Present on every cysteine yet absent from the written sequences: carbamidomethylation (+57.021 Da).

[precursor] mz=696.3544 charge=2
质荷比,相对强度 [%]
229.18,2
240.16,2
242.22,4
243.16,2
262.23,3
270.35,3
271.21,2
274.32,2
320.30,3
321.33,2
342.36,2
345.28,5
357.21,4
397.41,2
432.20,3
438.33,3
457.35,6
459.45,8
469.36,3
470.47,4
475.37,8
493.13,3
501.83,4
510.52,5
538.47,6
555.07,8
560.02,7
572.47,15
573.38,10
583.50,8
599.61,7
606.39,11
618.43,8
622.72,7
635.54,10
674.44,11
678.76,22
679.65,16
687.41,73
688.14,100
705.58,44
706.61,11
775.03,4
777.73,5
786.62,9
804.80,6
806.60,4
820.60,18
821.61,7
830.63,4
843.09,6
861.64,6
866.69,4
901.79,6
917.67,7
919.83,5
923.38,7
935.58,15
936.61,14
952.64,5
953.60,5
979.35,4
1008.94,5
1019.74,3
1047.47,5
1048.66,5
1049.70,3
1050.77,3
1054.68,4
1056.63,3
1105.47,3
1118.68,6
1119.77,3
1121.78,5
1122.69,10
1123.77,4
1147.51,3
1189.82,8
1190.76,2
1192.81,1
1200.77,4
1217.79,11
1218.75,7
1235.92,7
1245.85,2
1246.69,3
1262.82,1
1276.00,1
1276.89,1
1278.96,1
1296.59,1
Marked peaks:
| m/z | ion |
|---|---|
| 274.32 | y2+ |
| 457.35 | b4+ |
| 459.45 | y4+ |
| 572.47 | b5+ |
| 606.39 | y5+ |
| 705.58 | y6+ |
| 706.61 | y6+ isotope |
| 786.62 | b7+ |
| 820.60 | y7+ |
| 821.61 | y7+ isotope |
| 917.67 | y8-H2O+ |
| 935.58 | y8+ |
| 1118.68 | b10+ |
| 1119.77 | b10+ isotope |
| 1189.82 | a11+ |
| 1200.77 | b11-NH3+ |
| 1217.79 | b11+ |
| 1218.75 | b11+ isotope |
Ranked matches: {"VSNRDDVFNAVR": "99%"}
Modified residues: none; Formula: C58H94N20O20; Protein: Diacetyl reductase [(S)-acetoin forming] (butA, P66775); Position in protein: 62-73; Species: Staphylococcus aureus; Termini: one end was not made by the enzyme; Residues the ladder does not order: V1-R4, N9-A10

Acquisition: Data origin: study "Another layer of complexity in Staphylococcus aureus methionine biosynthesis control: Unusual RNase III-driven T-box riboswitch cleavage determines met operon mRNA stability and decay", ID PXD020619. The sample was prepared from Staphylococcus aureus subsp. aureus str. Newman. Experimental condition: strain: Newman; material: cells; medium: chemically defined medium without methionine; treatment: methionine addition after methionine deprivation; dose: 10 mM methionine. The digesting enzyme was trypsin. Fragments were measured at unit resolution, so match them within 0.5 m/z.